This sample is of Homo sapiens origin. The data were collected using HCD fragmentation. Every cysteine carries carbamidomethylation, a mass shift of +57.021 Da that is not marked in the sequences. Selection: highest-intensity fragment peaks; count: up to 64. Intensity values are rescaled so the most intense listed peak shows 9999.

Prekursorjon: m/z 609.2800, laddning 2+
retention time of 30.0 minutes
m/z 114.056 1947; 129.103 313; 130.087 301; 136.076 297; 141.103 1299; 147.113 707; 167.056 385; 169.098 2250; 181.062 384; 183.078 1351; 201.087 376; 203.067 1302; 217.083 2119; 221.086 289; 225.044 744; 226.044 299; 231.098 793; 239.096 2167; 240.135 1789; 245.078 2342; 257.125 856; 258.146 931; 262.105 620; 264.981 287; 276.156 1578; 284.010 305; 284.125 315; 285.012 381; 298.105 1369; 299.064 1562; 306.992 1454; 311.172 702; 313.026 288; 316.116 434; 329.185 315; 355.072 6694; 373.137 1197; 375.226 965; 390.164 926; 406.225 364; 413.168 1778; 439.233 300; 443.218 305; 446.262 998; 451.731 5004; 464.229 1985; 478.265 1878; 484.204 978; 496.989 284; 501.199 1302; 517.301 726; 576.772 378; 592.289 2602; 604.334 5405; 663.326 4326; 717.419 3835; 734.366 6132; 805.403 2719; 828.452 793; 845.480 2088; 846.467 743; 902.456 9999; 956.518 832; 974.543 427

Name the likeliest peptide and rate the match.
[+42.0106]-ASDPAAAQGMTR (strong, 90%)

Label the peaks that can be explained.
b1 (114.056); internal-PA-CO (141.103); internal-PA (169.098); b2-H2O (183.078); b2 (201.087); internal-SD (203.067); internal-PAA (240.135); internal-AQG (257.125); internal-DPA (284.125); b3-H2O (298.105); internal-PAAA (311.172); b3 (316.116); b4 (413.168); internal-PAAAQ (439.233); y9-NH3 2+ (443.218); y9 2+ (451.731); y4 (464.229); b5 (484.204); y5 (592.289); y6 (663.326); y7 (734.366); y8 (805.403); y9 (902.456)